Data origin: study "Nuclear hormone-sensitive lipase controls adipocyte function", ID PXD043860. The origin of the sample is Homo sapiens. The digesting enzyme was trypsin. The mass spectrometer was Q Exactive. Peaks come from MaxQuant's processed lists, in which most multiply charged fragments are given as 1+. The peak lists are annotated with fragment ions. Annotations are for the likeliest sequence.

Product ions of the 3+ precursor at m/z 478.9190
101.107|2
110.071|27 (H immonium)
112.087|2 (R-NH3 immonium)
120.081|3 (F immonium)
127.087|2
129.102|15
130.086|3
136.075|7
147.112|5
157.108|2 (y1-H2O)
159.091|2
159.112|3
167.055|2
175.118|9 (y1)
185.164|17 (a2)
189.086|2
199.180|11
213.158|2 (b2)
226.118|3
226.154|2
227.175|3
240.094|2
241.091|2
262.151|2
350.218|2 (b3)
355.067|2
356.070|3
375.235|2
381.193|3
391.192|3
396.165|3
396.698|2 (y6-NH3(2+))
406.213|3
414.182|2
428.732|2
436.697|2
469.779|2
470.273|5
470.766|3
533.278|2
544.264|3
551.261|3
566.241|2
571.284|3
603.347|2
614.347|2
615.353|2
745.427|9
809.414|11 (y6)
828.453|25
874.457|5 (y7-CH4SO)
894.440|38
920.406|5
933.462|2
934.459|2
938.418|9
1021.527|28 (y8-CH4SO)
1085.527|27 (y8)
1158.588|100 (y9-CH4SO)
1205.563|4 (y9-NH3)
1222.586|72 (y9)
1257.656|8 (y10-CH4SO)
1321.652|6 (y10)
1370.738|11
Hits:
- LVHFEPHM[Oxidation]RPR - 0.95
Modified residues: oxidation on M8; Elemental formula: C64H99N21O15S; Theoretical neutral mass: 1433.7350 Da; Error: +0.1 ppm; Matched intensity: 60%; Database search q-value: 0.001; Protein match: Mitochondrial amidoxime-reducing component 1 (MTARC1, Q5VT66); Residues: 180-190; Species: Homo sapiens; Measured neutral mass: 1433.735 Da; Order taken from the database: F4-E5, P6-P10